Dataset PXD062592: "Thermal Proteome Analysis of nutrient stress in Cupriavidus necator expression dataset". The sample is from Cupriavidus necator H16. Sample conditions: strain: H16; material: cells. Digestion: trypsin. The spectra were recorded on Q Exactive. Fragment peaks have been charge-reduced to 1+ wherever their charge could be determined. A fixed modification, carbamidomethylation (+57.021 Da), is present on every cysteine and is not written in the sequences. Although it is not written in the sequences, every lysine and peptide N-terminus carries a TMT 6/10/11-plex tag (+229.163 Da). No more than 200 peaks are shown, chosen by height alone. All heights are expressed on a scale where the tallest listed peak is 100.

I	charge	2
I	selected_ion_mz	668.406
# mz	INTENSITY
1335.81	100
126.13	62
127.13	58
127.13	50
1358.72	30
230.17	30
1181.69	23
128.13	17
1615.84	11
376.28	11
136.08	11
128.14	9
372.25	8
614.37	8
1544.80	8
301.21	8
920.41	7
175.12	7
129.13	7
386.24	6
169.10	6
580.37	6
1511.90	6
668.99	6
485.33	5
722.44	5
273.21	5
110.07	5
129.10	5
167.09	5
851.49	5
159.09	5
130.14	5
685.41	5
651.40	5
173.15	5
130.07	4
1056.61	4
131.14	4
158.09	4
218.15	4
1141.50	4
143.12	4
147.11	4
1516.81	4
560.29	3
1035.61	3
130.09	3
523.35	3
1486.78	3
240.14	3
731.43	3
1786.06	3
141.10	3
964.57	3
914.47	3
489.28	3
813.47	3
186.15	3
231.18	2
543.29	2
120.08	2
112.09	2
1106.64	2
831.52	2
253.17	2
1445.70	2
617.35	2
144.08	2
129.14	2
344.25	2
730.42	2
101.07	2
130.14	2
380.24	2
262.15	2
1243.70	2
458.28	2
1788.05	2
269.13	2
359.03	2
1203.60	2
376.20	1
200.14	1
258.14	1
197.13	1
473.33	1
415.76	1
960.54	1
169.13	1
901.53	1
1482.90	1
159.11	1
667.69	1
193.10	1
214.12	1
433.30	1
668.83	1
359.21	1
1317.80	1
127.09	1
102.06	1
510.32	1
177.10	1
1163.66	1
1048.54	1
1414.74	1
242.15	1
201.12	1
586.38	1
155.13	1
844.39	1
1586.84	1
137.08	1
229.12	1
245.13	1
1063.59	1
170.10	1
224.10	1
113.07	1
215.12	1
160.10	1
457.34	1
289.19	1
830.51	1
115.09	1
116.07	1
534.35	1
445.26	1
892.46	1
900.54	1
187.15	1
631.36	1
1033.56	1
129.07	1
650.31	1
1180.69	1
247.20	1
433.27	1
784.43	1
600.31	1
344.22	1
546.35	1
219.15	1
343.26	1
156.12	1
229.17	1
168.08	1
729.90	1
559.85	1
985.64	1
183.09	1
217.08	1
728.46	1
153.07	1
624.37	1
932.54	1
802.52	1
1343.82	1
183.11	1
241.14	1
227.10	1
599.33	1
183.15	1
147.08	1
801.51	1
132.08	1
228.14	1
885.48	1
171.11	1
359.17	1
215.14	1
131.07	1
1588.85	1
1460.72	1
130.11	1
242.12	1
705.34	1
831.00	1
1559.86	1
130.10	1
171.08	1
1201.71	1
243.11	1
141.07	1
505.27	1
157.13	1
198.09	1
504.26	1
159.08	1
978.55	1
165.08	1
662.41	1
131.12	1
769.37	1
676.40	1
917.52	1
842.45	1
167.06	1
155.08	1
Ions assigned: [(376.28, "y1 +K"), (523.35, "y2 +F"), (580.37, "y3 +G"), (651.40, "y4 +A"), (722.44, "y5 +A"), (851.49, "y6 +E"), (964.57, "y7 +L"), (1035.61, "y8 +A"), (301.21, "b1 +A"), (372.25, "b2 +A"), (485.33, "b3 +L"), (614.37, "b4 +E"), (685.41, "b5 +A"), (813.47, "b7 +AG"), (960.54, "b8 +F"), (273.21, "a1"), (344.25, "a2"), (457.34, "a3"), (586.38, "a4"), (932.54, "a8"), (1335.81, "p"), (102.06, "imm. E"), (120.08, "imm. F"), (230.17, "whole tag"), (126.13, "reporter ion"), (127.13, "reporter ion"), (127.13, "reporter ion"), (128.13, "reporter ion"), (128.14, "reporter ion"), (129.13, "reporter ion"), (129.14, "reporter ion"), (130.14, "reporter ion"), (130.14, "reporter ion"), (131.14, "reporter ion"), (231.18, "whole tag M+1")]
Likeliest peptide: AALEAAGFK (99%)
Chemical formula: C56[13C]8H104N12[15N]2O16
Calculated monoisotopic mass: 1334.7964 Da
Explained intensity: 57%
Bond coverage: 8 of 8
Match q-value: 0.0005
Source protein: Probable transcriptional regulatory protein H16_A0916 (H16_A0916, Q0KD59)
Location: 185-193
Species: Cupriavidus necator
Neutral mass: 1334.797 Da
Residues whose order the peaks leave open: none